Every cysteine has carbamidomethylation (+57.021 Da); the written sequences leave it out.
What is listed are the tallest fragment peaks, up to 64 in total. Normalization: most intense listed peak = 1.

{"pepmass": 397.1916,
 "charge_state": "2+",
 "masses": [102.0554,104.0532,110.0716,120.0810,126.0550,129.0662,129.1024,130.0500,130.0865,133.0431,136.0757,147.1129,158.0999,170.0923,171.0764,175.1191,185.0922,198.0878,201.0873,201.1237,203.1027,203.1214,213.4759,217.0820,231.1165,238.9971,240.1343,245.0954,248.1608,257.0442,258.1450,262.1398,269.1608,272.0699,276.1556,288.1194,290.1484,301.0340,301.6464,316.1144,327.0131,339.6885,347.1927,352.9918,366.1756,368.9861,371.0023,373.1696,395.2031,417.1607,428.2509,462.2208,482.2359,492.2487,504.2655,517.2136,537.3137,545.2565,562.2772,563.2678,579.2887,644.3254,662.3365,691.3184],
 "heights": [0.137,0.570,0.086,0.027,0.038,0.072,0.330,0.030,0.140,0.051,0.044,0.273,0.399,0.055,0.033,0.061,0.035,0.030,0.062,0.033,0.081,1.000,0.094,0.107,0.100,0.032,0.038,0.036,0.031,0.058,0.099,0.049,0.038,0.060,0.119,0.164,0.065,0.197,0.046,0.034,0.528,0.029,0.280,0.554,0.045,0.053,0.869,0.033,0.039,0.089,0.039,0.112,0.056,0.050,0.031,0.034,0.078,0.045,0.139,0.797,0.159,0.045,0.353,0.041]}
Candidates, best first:
#1 MVTDAEK (firm, 99%)
Chemical formula: C32H56N8O13S
Precursor error: -0.1 ppm
Explained intensity: 52%
Bonds covered: 6 of 6
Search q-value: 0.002
Neutral mass: 792.369 Da
Peak labels: imm. E at 102.0554 | imm. M at 104.0532 | y1-H2O at 129.1024 | y1-NH3 at 130.0865 | y1 at 147.1129 | AE internal at 201.0873 | VT internal at 201.1237 | a2 at 203.1214 | TD internal at 217.0820 | b2 at 231.1165 | y2-H2O at 258.1450 | y2 at 276.1556 | TDA internal at 288.1194 | DAE internal at 316.1144 | y3 at 347.1927 | TDAE internal at 417.1607 | y4 at 462.2208 | y5-H2O at 545.2565 | y5 at 563.2678 | y6-H2O at 644.3254 | y6 at 662.3365

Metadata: The sample was prepared from Xenopus laevis. Sample details: material: calvaria bone (frontoparietal); time: stage NF60 (metamorphic tadpole). Peptides were generated by digestion with trypsin. Instrument for these spectra: Q Exactive HF-X. These are deconvoluted peaks, so an ion of higher charge, the precursor included, can appear at its 1+ m/z.